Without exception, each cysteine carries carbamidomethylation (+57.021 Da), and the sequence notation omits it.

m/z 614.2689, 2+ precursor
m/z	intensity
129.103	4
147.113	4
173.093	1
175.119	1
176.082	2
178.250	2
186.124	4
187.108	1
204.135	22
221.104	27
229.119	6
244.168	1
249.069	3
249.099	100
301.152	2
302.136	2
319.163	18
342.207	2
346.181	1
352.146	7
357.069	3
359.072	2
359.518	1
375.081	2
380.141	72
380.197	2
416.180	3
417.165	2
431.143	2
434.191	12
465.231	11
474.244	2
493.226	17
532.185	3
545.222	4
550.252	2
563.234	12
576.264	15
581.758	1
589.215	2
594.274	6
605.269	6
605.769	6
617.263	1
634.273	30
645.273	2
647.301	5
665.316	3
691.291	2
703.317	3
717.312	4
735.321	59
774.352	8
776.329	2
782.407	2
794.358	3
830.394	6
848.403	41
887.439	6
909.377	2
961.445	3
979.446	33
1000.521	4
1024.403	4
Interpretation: (-17.03)-QHMLTAEDDGK
Estimated confidence: 99%
PTMs: cyclisation to pyroglutamate on the N-terminus; Chemical formula: C50H78N14O20S; Calculated monoisotopic mass: 1226.5238 Da; Error: -0.4 ppm; Share of listed intensity explained: 89%; Cleavages seen: 9 of 10; Species: Caenorhabditis elegans; Measured neutral mass: 1226.523 Da; Order taken from the database: Q1-H2
Peak labels: {"129.10": "y1-H2O", "147.11": "y1", "173.09": "int. TA", "186.12": "y2-H2O", "187.11": "y2-NH3", "204.14": "y2", "221.10": "a2", "249.10": "b2", "301.15": "y3-H2O", "302.14": "y3-NH3", "319.16": "y3", "346.18": "int. MLT", "352.15": "a3", "380.14": "b3", "416.18": "y4-H2O", "417.17": "y4-NH3", "431.14": "int. AEDD", "434.19": "y4", "465.23": "a4", "493.23": "b4", "545.22": "y5-H2O", "563.23": "y5", "576.26": "b5-H2O", "594.27": "b5", "605.27": "prec-H2O^2+", "605.77": "prec-H2O^2+ iso1", "634.27": "y6", "647.30": "b6-H2O", "665.32": "b6", "717.31": "y7-H2O", "735.32": "y7", "794.36": "b7", "830.39": "y8-H2O", "848.40": "y8", "909.38": "b8", "979.45": "y9", "1024.40": "b9"}

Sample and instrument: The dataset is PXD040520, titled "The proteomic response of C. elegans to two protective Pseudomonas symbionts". Sample: Caenorhabditis elegans. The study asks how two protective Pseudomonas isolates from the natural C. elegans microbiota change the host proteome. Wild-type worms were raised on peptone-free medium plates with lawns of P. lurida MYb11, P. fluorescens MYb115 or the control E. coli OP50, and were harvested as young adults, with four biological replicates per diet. Experimental condition: material: whole body; genotype: wild type; treatment: Pseudomonas lurida MYb11; time: 12 h post L4 (young adult); medium: peptone-free medium plates. The proteins underwent trypsin digestion. Instrument used: Orbitrap Fusion Lumos. Fragmentation used: HCD.